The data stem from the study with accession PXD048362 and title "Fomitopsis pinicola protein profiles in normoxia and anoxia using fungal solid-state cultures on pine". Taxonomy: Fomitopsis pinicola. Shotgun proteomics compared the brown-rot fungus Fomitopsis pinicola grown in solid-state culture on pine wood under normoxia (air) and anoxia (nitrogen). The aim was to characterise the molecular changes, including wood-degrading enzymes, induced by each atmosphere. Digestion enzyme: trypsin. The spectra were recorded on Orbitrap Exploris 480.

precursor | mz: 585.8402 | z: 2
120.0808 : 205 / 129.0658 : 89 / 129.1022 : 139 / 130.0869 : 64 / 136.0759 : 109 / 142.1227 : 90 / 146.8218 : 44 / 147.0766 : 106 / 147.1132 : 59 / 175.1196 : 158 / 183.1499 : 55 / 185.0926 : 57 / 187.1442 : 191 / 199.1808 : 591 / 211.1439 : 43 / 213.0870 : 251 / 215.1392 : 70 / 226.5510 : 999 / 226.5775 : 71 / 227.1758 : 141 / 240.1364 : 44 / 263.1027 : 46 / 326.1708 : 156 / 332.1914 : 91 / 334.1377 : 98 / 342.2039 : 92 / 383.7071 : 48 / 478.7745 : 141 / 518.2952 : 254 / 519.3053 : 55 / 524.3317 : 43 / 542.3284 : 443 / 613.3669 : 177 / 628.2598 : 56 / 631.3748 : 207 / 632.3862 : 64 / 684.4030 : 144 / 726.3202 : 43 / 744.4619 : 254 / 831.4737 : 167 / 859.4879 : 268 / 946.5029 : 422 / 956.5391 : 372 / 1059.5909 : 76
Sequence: LTPDLLTIER - 0.99
Chemical formula: C52H91N13O17 | Theoretical neutral mass: 1169.6656 Da | Error: +0.2 ppm | Intensity explained: 31% | Cleavages seen: 6 of 9 | Observed mass: 1169.666 Da | Order taken from the database: L1-T2, T7-E9
Matched peaks:
175.12  y1+
518.30  y4+
631.37  y5+
744.46  y6+
859.49  y7+
956.54  y8+
478.77  y8++
215.14  b2+
613.37  y5-H2O+
187.14  a2+
326.17  internal PDL
Probable co-eluting peptide: IIDFAAPLGQK/2 at m/z 586.84, with y1+ 147.11, b2+ 227.18, y3+ 332.19, b3+ 342.20, y5+ 542.33, y7+ 684.40, y8+ 831.47, y9+ 946.50, y10+ 1059.59